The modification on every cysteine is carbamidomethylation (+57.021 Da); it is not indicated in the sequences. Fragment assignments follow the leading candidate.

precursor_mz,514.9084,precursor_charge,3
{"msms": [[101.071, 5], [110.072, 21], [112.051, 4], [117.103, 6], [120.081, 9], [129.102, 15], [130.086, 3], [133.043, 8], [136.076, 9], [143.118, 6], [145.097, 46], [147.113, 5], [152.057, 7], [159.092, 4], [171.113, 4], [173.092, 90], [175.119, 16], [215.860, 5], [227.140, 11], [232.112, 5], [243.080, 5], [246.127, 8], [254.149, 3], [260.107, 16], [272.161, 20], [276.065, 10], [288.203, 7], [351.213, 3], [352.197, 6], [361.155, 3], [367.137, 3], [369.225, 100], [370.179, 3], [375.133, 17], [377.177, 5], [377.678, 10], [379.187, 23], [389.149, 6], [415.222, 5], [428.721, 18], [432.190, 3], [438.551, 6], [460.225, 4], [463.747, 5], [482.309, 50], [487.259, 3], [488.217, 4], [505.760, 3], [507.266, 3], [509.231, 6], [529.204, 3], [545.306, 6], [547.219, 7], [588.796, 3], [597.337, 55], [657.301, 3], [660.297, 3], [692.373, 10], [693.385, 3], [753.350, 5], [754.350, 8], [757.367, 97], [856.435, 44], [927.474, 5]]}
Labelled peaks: 175.119 -> y1 +R, 288.203 -> y2 +I, 545.306 -> y4 +QE, 692.373 -> y5 +F, 415.222 -> y6(2+) +H, 463.747 -> y7(2+) +P, 507.266 -> y8(2+) +S, 588.796 -> y9(2+) +Y, 438.551 -> y10(3+) +H, 367.137 -> b3 +DNH, 509.231 -> p-NH3(3+), 101.071 -> imm(Q), 110.072 -> imm(H), 120.081 -> imm(F), 136.076 -> imm(Y)
Matches:
#1 DNHYSPHFQEIR, fairly confident
Modifications: none | Formula: C68H95N21O21 | Explained intensity: 13% | Bonds covered: 9 of 11 | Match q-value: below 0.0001 | Precursor neutral mass: 1541.703 Da
Probably co-isolated: TAVCDIPPR, charge 2, m/z 514.76; its peaks: 173.092 -> b2, 272.161 -> b3, 369.225 -> y3, 432.190 -> b4, 482.309 -> y4, 547.219 -> b5, 597.337 -> y5, 757.367 -> y6, 856.435 -> y7, 927.474 -> y8

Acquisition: Species of origin: Mus musculus. Recorded for this sample: genotype: wild type; health: healthy. Proteins were proteolysed with trypsin. Acquisition: HCD on Q Exactive HF-X.